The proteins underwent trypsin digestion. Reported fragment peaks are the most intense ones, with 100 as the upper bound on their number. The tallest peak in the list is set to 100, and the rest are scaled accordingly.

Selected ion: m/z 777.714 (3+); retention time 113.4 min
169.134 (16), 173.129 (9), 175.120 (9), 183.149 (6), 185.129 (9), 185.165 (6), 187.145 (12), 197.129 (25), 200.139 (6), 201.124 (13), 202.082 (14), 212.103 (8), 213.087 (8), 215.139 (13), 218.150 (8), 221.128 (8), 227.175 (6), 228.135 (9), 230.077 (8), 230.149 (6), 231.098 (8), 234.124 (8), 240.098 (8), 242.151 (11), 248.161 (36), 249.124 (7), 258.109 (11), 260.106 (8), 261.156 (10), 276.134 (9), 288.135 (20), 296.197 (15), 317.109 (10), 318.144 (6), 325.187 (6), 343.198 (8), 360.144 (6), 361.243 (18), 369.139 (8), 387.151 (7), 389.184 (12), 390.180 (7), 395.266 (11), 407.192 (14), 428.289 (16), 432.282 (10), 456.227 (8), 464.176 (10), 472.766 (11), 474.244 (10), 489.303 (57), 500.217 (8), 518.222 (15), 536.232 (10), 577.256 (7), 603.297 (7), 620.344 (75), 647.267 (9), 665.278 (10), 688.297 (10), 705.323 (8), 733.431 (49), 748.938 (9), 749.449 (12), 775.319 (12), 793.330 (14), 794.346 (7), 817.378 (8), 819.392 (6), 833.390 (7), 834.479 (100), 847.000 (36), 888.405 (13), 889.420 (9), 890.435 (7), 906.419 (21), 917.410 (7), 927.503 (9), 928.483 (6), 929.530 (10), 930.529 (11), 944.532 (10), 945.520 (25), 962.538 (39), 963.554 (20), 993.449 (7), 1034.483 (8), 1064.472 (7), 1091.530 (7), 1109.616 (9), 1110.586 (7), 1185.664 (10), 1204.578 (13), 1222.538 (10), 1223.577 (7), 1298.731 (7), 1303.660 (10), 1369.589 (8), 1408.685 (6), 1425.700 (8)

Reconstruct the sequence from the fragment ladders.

The precursor m/z of 777.714 at charge 3+ translates to a neutral mass of 2330.120 Da.

The y-ion series, read from the C-terminus, with a start of 19.018 (water plus a proton):
y2 248.161: +229.143 = a gap that could be K + T
y3 361.243: +113.082 = L/I
y4 432.282: +71.039 = A
y5 489.303: +57.021 = G
y6 620.344: +131.041 = M
y7 733.431: +113.087 = L/I
y8 834.479: +101.048 = T
y9 962.538: +128.059 = Q
y10 1109.616: +147.078 = F
y 1425.700: +316.084 = residues not identified by this step
Difference between MH+ and the last y ion: 905.43 = residues not identified by this step

Reading from the N-terminal end, the b series starts at a proton (1.007):
b 407.192: +406.185 = residues not identified by this step
b 536.232: +129.040 = E
b 665.278: +129.046 = E
b 793.330: +128.052 = Q
b 906.419: +113.089 = L/I
b 993.449: +87.030 = S
b 1222.538: +229.089 = a gap that could be D + N, or Q + T
b 1369.589: +147.051 = F

Putting the steps together: <gap 406.185>EEQLS<gap 229.089>FQTLMGAL<gap 229.143>. This is not a full sequence. L = Leu or Ile.

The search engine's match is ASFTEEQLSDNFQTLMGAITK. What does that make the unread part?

ASFT weighs 406.185, for the gap of 406.185.
DN weighs 229.070, for the gap of 229.089.
TK weighs 229.143, for the gap of 229.143.
Calculated mass 2330.110 Da; observed 2330.120 Da.

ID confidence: 0.99
Explained peaks: 248.16 = y2; 361.24 = y3; 432.28 = y4; 489.30 = y5; 620.34 = y6; 733.43 = y7; 834.48 = y8; 962.54 = y9; 1109.62 = y10; 1425.70 = y13; 407.19 = b4; 536.23 = b5; 665.28 = b6; 793.33 = b7; 906.42 = b8; 993.45 = b9; 1222.54 = b11; 1369.59 = b12; 230.15 = y2-H2O; 944.53 = y9-H2O; 945.52 = y9-NH3; 472.77 = y9-H2O++; 1408.69 = y13-NH3; 288.14 = b3-H2O; 389.18 = b4-H2O; 518.22 = b5-H2O; 647.27 = b6-H2O; 775.32 = b7-H2O; 888.41 = b8-H2O; 173.13 = int. LS-CO; 185.13 = int. AI; 187.15 = int. TL-CO; 197.13 = int. TL-H2O; 201.12 = int. LS; 202.08 = int. DN-CO; 213.09 = int. TE-H2O; 215.14 = int. TL; 221.13 = int. FT-CO; 230.08 = int. DN; 231.10 = int. TE; 240.10 = int. EQ-H2O; 242.15 = int. QL; 249.12 = int. FT; 258.11 = int. EQ; 260.11 = int. MGA; 276.13 = int. FQ; 317.11 = int. SDN; 325.19 = int. QTL-H2O; 343.20 = int. QTL; 369.14 = int. EEQ-H2O; 387.15 = int. EEQ; 390.18 = int. NFQ; 464.18 = int. SDNF